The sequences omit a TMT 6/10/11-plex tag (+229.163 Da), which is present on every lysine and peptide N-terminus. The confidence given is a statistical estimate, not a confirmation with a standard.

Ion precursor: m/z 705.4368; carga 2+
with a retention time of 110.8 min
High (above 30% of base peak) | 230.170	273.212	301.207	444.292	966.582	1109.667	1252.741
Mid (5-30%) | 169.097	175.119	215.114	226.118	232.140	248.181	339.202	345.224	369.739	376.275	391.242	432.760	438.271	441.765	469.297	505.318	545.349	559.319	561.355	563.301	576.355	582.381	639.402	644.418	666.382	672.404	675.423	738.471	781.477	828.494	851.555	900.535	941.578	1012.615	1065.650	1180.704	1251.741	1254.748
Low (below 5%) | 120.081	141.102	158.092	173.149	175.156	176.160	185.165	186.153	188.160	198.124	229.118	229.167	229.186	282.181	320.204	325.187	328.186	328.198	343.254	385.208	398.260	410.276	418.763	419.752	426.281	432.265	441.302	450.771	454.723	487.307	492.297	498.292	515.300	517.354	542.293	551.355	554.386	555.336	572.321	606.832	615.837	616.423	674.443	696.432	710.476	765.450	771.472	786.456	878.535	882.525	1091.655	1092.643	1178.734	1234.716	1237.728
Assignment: APALGVLDVIGR (confidence 99%)
Modifications: only the fixed ones
Calculated mass: 1408.8605 Da
Error: -1.0 ppm
Intensity explained: 65%
Bonds covered: 11 of 11
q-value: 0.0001
Source protein: LD35087p (Acbp8, Q9VWD5)
Neutral mass: 1408.859 Da
Residues whose order the peaks leave open: none
What each peak is:
y1 +R	175.119
y2 +G	232.140
y3 +I	345.224
y4 +V	444.292
y5 +D	559.319
y6 +L	672.404
y7 +V	771.472
y8 +G	828.494
y9 +L	941.578
y10 +A	1012.615
y11 +P	1109.667
y11^2	555.336
b1 +A	301.207
b2 +P	398.260
b3 +A	469.297
b4 +L	582.381
b5 +G	639.402
b6 +V	738.471
b7 +L	851.555
b8 +D	966.582
b9 +V	1065.650
b10 +I	1178.734
y1-17	158.092
y2-17	215.114
y3-17	328.198
y4-18	426.281
y5-17	542.293
y11-18	1091.655
y11-17	1092.643
a1	273.212
a3	441.302
a4	554.386
a6	710.476
parent-18^2	696.432
internal-PA-28	141.102
internal-PA	169.097
internal-LD	229.118
internal-PAL	282.181
internal-VLD	328.186
internal-PALG	339.202
internal-GVLD	385.208
internal-PALGV	438.271
internal-PALGVL	551.355
intact tag	230.170

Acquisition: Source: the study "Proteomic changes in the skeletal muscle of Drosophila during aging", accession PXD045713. Sample origin: Drosophila melanogaster. Digestion of the proteins employed trypsin. MS/MS on Orbitrap Fusion, fragmentation by HCD.